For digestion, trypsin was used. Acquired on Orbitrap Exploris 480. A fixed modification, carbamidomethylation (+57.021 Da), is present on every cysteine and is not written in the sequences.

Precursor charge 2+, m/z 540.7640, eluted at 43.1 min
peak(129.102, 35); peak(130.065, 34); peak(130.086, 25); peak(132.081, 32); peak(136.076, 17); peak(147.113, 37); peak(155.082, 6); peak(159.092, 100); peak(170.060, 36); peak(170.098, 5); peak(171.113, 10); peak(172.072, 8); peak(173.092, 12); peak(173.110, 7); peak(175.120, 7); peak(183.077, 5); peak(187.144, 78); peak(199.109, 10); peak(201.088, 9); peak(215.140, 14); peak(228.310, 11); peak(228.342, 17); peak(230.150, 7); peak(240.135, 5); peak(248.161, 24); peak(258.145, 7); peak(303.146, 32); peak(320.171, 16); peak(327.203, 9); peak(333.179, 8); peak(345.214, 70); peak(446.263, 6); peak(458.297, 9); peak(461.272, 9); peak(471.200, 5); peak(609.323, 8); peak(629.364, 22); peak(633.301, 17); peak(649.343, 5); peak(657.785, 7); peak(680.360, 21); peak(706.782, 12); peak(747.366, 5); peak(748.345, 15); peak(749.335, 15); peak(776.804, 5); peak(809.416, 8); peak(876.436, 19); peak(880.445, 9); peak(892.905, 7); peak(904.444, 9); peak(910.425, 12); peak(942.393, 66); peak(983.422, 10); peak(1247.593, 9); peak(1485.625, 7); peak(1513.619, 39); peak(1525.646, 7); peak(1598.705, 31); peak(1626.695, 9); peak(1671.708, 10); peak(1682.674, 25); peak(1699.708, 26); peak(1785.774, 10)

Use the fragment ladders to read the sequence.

With m/z 540.7640 and charge 2+, the precursor has a neutral mass of 1079.513 Da.

Beginning at water plus a proton (19.018), read the y ions from the C-terminus:
y1 147.113: +128.095 = K
y(n) 333.179: +186.066 = a gap that may be W, or A + D, or E + G (this step gives no order)
y(n) 446.263: +113.084 = L/I
y(n) 609.323: +163.060 = Y
y(n) 680.360: +71.037 = A
y(n) 809.416: +129.056 = E
y(n) 880.445: +71.029 = A
MH+ - last y ion: 200.08 = a gap that may be A + E (this step gives no order)

Here is the b series, read from the N-terminus and starting from a proton (1.007):
b2 201.088: +200.081 = a gap that may be A + E (this step gives no order)
b(n) 748.345: +547.257 = an unread stretch
The whole peptide (MH+ - H2O) lies 314.17 above the last b ion, matching a gap that may be K + W (this step gives no order)

Reading, N- to C-terminus: {200.081}AEAYL{186.066}K (unresolved stretches are given as masses). I and L are not distinguished.

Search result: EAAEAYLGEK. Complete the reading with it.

EA weighs 200.080, for the gap of 200.081.
GE weighs 186.064, for the gap of 186.066.
Total: 1079.514 Da calculated, 1079.513 Da from the precursor.

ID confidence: near certain, 99%
Peak annotations: [(147.113, "y1"), (333.179, "y3"), (446.263, "y4"), (609.323, "y5"), (680.360, "y6"), (809.416, "y7"), (880.445, "y8"), (201.088, "b2"), (748.345, "b7"), (129.102, "y1-H2O"), (130.086, "y1-NH3"), (258.145, "y2-H2O"), (183.077, "b2-H2O"), (173.092, "a2"), (136.076, "imm(Y)")]